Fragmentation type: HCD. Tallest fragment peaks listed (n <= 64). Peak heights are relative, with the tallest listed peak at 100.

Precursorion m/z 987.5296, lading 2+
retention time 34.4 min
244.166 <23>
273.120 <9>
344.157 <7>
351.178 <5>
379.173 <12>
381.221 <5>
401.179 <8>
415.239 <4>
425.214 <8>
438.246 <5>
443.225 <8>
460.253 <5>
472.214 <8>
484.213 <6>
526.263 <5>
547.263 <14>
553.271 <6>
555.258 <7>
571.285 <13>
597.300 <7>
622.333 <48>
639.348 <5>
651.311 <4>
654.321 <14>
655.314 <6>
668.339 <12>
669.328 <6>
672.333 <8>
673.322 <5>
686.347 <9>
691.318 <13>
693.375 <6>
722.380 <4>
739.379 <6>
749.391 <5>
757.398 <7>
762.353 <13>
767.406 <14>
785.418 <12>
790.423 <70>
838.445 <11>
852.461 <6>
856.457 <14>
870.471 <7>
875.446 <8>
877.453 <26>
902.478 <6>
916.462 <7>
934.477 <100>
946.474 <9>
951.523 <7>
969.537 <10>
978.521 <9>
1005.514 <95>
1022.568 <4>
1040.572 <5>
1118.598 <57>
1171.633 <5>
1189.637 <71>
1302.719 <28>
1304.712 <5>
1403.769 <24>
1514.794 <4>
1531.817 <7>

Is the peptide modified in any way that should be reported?
No reportable modification.

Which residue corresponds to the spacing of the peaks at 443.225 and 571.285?
The difference is 128.060, which corresponds to glutamine (Q), residue mass 128.059.

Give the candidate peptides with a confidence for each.
VASGGAQTLALAGSPAPSGHPK (0.99)

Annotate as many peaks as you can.
y2: 244.166
int. ASGG: 273.120
int. PSGH: 379.173
y3: 381.221
b6-H2O: 425.214
y4: 438.246
b6: 443.225
int. PAPSGH: 547.263
b7-H2O: 553.271
b7: 571.285
y6: 622.333
b8-H2O: 654.321
b8: 672.333
y7: 693.375
b9-H2O: 767.406
b9: 785.418
y8: 790.423
b10-H2O: 838.445
b10: 856.457
y9: 877.453
y20 2+: 902.478
y10-H2O: 916.462
y10: 934.477
b11-H2O: 951.523
b11: 969.537
parent-H2O 2+: 978.521
y11: 1005.514
b12-H2O: 1022.568
b12: 1040.572
y12: 1118.598
y13-H2O: 1171.633
y13: 1189.637
y14: 1302.719
y15: 1403.769
y16-NH3: 1514.794
y16: 1531.817

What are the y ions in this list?
y2, y3, y4, y6, y7, y8, y9, y10, y11, y12, y13, y14, y15, y16 and y20.

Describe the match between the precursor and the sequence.
By calculation the m/z is 987.5238, which means an error of +5.9 ppm.

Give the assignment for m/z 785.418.
For m/z 785.418, the assignment is b9: the first 9 residues (VASGGAQTL), charge 1+.